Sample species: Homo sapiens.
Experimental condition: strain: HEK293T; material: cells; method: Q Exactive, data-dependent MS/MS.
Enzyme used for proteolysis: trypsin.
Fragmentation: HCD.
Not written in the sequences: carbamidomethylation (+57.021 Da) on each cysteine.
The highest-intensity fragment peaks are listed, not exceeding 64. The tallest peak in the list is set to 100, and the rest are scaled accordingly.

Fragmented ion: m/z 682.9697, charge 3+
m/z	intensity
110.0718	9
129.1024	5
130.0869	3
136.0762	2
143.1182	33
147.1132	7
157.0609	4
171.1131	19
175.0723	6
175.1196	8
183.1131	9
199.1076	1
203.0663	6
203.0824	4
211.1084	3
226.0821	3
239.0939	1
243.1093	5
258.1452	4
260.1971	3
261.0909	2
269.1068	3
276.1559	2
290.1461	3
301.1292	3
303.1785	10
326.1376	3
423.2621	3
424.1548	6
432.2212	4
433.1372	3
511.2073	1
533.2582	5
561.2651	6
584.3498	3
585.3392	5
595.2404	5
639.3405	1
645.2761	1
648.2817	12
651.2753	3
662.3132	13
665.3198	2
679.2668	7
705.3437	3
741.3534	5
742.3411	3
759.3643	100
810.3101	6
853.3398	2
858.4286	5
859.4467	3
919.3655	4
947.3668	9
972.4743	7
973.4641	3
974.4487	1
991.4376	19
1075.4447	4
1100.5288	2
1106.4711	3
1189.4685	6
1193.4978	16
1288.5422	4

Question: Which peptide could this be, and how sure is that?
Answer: [Gln->pyro-Glu]-QVDSEHMHQNVPTEEQR
Chance of being right: 99%

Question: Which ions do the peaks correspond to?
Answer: 110.0718 is imm. H | 171.1131 is int PT-CO | 175.0723 is int DS-CO | 175.1196 is y1 | 183.1131 is a2 | 199.1076 is int PT | 203.0663 is int DS | 211.1084 is b2 | 243.1093 is int QN | 269.1068 is int HM | 303.1785 is y2 | 326.1376 is b3 | 432.2212 is y3 | 511.2073 is int MHQN | 561.2651 is y4 | 595.2404 is b10^2 | 651.2753 is a6 | 662.3132 is y5 | 679.2668 is b6 | 741.3534 is y6-H2O | 742.3411 is y6-NH3 | 759.3643 is y6 | 810.3101 is b7 | 858.4286 is y7 | 947.3668 is b8 | 972.4743 is y8 | 1100.5288 is y9 | 1189.4685 is b10 | 1288.5422 is b11

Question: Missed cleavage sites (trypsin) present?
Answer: Missed sites: 0.

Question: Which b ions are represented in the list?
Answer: b2, b3, b6, b7, b8, b10 and b11.

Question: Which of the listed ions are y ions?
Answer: y1, y2, y3, y4, y5, y6, y7, y8 and y9.

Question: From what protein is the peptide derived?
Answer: Transcriptional regulator ATRX (ATRX, P46100), residues 468 to 484.